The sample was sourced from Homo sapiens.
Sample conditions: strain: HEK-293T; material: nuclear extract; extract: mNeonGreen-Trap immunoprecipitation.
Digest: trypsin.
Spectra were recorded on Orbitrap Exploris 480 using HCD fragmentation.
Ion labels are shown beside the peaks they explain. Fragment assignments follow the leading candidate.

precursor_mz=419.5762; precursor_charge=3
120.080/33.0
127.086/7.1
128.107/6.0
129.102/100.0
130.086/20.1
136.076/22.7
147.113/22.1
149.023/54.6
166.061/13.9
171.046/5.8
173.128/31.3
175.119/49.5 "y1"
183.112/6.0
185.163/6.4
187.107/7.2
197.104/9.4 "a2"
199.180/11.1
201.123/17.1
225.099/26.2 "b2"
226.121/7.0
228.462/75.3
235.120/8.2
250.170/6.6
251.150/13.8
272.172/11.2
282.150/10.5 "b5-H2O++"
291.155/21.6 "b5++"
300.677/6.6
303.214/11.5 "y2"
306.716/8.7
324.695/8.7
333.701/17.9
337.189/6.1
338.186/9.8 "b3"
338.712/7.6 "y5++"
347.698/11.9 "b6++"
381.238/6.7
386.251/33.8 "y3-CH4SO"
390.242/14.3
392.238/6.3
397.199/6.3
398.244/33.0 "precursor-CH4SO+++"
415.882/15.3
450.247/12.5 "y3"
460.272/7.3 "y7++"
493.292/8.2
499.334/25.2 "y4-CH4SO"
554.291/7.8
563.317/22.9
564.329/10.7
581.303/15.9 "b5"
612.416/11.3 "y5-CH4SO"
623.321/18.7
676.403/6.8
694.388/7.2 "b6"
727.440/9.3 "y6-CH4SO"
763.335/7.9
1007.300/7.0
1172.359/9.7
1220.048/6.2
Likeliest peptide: HSLKDILM[+15.9949]KR
Chance of being right: 99%
Modified residues: oxidation on M8
Elemental formula: C54H97N17O15S
Mass error: -0.2 ppm
Explained intensity: 31%
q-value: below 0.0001
Measured neutral mass: 1255.707 Da